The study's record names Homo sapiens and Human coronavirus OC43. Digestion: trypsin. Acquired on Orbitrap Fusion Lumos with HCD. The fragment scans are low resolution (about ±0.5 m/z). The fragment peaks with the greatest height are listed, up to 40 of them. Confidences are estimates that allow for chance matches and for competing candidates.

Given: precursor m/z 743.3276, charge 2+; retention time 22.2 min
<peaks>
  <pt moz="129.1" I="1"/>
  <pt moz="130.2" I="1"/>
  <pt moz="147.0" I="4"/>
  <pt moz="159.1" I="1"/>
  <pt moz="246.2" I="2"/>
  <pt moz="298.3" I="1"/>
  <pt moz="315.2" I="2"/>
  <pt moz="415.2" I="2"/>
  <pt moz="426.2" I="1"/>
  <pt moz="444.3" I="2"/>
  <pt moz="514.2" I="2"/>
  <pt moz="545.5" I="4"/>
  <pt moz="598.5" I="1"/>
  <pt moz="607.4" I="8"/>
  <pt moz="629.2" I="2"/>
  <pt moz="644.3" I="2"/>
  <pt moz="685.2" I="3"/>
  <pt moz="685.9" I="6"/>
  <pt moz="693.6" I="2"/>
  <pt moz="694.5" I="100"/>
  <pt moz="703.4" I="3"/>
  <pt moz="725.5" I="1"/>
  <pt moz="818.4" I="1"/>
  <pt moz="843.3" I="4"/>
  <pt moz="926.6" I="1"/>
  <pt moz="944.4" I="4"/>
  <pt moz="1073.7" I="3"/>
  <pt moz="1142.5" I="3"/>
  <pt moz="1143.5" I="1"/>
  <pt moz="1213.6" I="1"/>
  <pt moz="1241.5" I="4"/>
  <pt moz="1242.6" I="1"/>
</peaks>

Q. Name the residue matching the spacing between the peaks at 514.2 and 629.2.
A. The two peaks differ by 115.0; this matches aspartate (D), residue mass 115.0.

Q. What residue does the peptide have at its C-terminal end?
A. Lysine, written K.

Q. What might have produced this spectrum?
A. RELDDDVTES[Phospho]VK (0.95)

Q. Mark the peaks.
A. y(1) = 147.0 | y(2) = 246.2 | y(3)-H3PO4 = 315.2 | y(4)-H3PO4 = 444.3 | b(4) = 514.2 | y(5)-H3PO4 = 545.5 | b(5) = 629.2 | y(6)-H3PO4 = 644.3 | prec-H3PO4²⁺ = 694.5 | b(7) = 843.3 | b(8) = 944.4 | b(10)-H3PO4 = 1142.5 | b(10)-H3PO4 13C = 1143.5 | b(11)-H3PO4 = 1241.5 | b(11)-H3PO4 13C = 1242.6

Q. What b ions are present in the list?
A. b4, b5, b7 and b8.

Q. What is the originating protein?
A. Sodium-dependent neutral amino acid transporter B(0)AT2 (SLC6A15, Q9H2J7, Homo sapiens), residues 10 to 21.

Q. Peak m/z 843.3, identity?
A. m/z 843.3 is assigned as b(7), that is, the first 7 residues (RELDDDV), charge 1+.

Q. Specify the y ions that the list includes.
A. y1 and y2.